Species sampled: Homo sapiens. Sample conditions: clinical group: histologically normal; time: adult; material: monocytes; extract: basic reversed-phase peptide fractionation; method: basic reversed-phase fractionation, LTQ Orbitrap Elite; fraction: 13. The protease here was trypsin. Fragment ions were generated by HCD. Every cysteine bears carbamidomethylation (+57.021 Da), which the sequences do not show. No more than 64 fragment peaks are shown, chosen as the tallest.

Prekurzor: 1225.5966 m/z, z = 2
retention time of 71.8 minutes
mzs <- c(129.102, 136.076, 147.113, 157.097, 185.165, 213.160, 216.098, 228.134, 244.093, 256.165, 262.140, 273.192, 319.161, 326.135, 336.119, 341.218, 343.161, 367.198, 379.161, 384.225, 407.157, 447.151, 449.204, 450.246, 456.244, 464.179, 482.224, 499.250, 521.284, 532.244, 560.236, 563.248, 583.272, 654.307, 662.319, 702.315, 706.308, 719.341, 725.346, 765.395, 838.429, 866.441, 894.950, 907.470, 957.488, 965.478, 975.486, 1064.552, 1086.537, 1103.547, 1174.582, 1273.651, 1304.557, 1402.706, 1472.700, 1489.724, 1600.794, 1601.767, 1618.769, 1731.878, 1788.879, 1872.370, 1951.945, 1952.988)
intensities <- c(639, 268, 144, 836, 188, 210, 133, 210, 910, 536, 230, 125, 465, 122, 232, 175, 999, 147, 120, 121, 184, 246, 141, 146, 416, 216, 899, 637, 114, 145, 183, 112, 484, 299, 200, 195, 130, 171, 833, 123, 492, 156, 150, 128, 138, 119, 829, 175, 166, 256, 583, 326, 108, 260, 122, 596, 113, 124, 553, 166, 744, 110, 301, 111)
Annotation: 147.113 -> y1 | 262.140 -> y2 | 319.161 -> y3 | 482.224 -> y4 | 583.272 -> y5 | 654.307 -> y6 | 725.346 -> y7 | 838.429 -> y8 | 975.486 -> y9 | 1103.547 -> y10 | 1174.582 -> y11 | 1273.651 -> y12 | 1402.706 -> y13 | 1489.724 -> y14 | 1618.769 -> y15 | 866.441 -> y16^2 | 1788.879 -> y17 | 894.950 -> y17^2 | 1951.945 -> y18 | 157.097 -> b1 | 256.165 -> b2 | 384.225 -> b3 | 499.250 -> b4 | 662.319 -> b5 | 719.341 -> b6 | 957.488 -> y9-H2O | 1472.700 -> y14-NH3 | 367.198 -> b3-NH3 | 702.315 -> b6-NH3 | 129.102 -> a1 | 216.098 -> internal QD-CO | 228.134 -> internal VQ | 244.093 -> internal QD | 336.119 -> internal DYG | 343.161 -> internal VQD | 407.157 -> internal QDY | 449.204 -> internal DYGL | 450.246 -> internal AQHL | 464.179 -> internal QDYG | 136.076 -> Y immonium
Hits:
- [Carbamyl]-LVQDYGLESEVAQHLAATYGDK, confident, 99%
Chemical formula: C107H164N28O38 | Monoisotopic mass: 2449.1761 Da | Error: +1.0 ppm | Matched intensity: 81% | Backbone bonds with an ion: 21 of 21 | Species: Homo sapiens